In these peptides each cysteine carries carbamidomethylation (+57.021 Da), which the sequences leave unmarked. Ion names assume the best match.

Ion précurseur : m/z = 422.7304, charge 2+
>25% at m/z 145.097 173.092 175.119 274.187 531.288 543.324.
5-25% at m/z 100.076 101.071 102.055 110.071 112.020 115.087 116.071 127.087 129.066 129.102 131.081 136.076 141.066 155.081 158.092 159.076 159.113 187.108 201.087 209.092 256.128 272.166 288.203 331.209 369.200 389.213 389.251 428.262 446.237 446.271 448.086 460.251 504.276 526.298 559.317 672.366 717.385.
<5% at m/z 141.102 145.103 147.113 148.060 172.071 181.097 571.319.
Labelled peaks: y1 (175.12); y2 (288.20); y3 (389.25); y4 (446.27); y5 (543.32); y5++ (272.17); y6 (672.37); b2 (173.09); y1-NH3 (158.09); y4-H2O (428.26); y5-NH3 (526.30); b2-H2O (155.08); a2 (145.10); int GT-CO (131.08); int GT-H2O (141.07); int GT (159.08); int AE (201.09); int PGT (256.13); immonium E (102.06)
Peptide: TAEPGTIR
Confidence: 0.99
PTMs: none; Calculated monoisotopic mass: 843.4450 Da; Backbone bonds with an ion: 6 of 7; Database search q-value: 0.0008; Protein match: Nucleoside diphosphate kinase (ndk, P50590); Taxon: Synechococcus elongatus; Neutral mass: 843.446 Da; Order not shown by the fragments: T1-A2

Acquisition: The sample analysed here came from Synechococcus elongatus PCC 7942 = FACHB-805. The sample: strain: PCC 7942; material: isolated thylakoid membranes; genotype: wild type; medium: BG11; treatment: growth light (40 µmol photons m-2 s-1); time: 14 days. Cleavage enzyme: trypsin. MS instrument: Q Exactive.